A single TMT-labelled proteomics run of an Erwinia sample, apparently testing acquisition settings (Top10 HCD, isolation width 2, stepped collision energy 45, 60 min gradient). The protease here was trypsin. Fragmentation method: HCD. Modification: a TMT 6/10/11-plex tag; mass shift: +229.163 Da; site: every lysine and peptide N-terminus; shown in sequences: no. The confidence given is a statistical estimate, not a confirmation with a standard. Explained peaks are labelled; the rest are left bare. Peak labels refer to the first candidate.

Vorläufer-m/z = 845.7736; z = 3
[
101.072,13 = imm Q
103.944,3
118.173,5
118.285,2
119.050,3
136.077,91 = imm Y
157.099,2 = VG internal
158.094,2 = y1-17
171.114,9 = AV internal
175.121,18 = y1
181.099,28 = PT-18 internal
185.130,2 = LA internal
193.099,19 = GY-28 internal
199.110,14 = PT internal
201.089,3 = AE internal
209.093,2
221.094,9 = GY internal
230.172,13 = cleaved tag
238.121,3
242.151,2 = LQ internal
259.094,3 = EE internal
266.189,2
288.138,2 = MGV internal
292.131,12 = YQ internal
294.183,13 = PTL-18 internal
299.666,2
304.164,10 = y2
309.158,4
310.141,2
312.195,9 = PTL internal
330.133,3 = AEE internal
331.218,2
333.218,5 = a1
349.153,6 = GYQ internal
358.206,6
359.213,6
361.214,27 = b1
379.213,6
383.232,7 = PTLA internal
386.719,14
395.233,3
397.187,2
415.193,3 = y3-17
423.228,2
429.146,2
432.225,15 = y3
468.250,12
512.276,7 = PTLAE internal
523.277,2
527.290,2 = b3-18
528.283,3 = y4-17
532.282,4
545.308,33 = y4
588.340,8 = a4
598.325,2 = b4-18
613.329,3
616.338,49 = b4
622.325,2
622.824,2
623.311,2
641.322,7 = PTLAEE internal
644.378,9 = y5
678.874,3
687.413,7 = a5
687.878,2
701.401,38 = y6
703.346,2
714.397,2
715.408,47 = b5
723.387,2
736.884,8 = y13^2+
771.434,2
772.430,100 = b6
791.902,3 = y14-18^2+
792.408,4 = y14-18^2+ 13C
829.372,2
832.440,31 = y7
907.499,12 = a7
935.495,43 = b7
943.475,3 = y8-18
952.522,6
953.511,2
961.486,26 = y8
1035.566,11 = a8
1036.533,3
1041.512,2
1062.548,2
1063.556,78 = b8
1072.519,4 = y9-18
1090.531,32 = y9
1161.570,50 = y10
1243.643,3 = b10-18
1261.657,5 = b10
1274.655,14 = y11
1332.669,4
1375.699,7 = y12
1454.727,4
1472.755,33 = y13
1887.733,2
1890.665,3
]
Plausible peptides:
1) MPSAVGYQPTLAEEMGVLQER | 99%
Mods: only the fixed ones; Formula: C107[13C]4H180N27[15N]O35S2; Theoretical neutral mass: 2534.2712 Da; Precursor error: +11.0 ppm; Matched intensity: 88%; Bond coverage: 18 of 20